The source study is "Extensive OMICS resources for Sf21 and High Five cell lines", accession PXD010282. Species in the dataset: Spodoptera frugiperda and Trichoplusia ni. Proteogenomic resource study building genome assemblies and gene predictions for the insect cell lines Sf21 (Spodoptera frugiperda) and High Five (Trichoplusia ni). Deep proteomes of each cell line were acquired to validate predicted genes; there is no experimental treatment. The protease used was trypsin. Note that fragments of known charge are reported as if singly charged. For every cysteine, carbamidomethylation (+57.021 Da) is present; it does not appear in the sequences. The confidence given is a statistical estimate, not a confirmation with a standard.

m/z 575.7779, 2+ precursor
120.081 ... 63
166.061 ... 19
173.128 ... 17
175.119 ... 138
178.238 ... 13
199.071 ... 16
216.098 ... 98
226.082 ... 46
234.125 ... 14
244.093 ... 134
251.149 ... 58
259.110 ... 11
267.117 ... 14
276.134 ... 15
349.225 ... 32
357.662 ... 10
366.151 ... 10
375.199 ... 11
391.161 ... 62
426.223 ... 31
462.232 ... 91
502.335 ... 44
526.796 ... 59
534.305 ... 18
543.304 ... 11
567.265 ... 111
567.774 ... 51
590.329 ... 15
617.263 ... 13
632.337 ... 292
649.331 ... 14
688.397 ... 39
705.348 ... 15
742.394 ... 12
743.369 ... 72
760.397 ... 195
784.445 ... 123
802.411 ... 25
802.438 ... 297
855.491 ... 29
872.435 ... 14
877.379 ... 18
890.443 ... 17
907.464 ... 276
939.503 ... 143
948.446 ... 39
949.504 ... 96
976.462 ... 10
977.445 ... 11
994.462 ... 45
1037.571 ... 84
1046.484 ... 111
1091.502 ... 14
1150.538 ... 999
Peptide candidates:
1) NEFQGLSAER	99%
Elemental formula: C48H75N15O18
Calculated monoisotopic mass: 1149.5415 Da
Cleavages seen: 6 of 9
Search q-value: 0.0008
Neutral mass: 1149.541 Da
Order not fixed by the main ion series: N1-E2, G5-L6, A8-E9
Ion assignments:
120.081 ... 63 immonium F
166.061 ... 19 unknown
173.128 ... 17 unknown
175.119 ... 138 y1
178.238 ... 13 unknown
199.071 ... 16 unknown
216.098 ... 98 a2
226.082 ... 46 b2-H2O
234.125 ... 14 unknown
244.093 ... 134 b2
251.149 ... 58 unknown
259.110 ... 11 unknown
267.117 ... 14 unknown
276.134 ... 15 unknown
349.225 ... 32 unknown
357.662 ... 10 unknown
366.151 ... 10 unknown
375.199 ... 11 y3
391.161 ... 62 b3
426.223 ... 31 unknown
462.232 ... 91 y4
502.335 ... 44 unknown
526.796 ... 59 unknown
534.305 ... 18 unknown
543.304 ... 11 unknown
567.265 ... 111 precursor-NH3(2+)
567.774 ... 51 unknown
590.329 ... 15 unknown
617.263 ... 13 unknown
632.337 ... 292 y6
649.331 ... 14 unknown
688.397 ... 39 unknown
705.348 ... 15 unknown
742.394 ... 12 unknown
743.369 ... 72 y7-NH3
760.397 ... 195 y7
784.445 ... 123 unknown
802.411 ... 25 unknown
802.438 ... 297 unknown
855.491 ... 29 unknown
872.435 ... 14 unknown
877.379 ... 18 unknown
890.443 ... 17 y8-NH3
907.464 ... 276 y8
939.503 ... 143 unknown
948.446 ... 39 unknown
949.504 ... 96 unknown
976.462 ... 10 unknown
977.445 ... 11 unknown
994.462 ... 45 unknown
1037.571 ... 84 unknown
1046.484 ... 111 unknown
1091.502 ... 14 unknown
1150.538 ... 999 unknown